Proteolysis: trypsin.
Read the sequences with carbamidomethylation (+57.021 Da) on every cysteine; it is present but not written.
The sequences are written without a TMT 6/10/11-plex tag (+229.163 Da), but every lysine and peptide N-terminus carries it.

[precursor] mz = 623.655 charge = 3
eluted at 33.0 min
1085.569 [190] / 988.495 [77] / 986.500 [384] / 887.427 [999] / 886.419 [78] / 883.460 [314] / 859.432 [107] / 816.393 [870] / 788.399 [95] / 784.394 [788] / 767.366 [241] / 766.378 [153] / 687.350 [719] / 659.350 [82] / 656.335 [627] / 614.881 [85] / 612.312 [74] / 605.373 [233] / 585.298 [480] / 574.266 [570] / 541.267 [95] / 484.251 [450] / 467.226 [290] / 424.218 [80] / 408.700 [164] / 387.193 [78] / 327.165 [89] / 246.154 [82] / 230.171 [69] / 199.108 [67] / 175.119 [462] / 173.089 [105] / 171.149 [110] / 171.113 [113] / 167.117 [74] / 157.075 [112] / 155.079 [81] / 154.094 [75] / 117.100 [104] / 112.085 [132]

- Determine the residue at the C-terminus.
  Arginine, written R.

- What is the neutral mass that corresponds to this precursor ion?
  Mass (neutral) 1867.943 Da, computed as (m/z − 1.00728) × 3.

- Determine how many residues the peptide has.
  Residues: 15.

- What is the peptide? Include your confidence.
  #1 NDDLEAVVQATPPDR (0.99)

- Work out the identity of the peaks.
  171.11 internal-AV; 175.12 y1; 199.11 internal-TP; 230.17 intact tag; 467.23 y4-NH3; 484.25 y4; 574.27 b3; 585.30 y5; 656.34 y6; 659.35 a4; 687.35 b4; 766.38 y7-H2O; 767.37 y7-NH3; 784.39 y7; 788.40 a5; 816.39 b5; 859.43 a6; 883.46 y8; 887.43 b6; 986.50 b7; 1085.57 b8

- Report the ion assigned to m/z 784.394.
  Peak at m/z 784.394, assigned y7: the last 7 residues (QATPPDR), charge 1+.

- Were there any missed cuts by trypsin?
  No site was missed.

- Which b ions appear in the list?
  b3, b4, b5, b6, b7 and b8.

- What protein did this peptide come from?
  Ketopantoate reductase N-terminal domain-containing protein (HaLaN_09828, A0A699YVW4, Haematococcus lacustris), residues 52 to 66.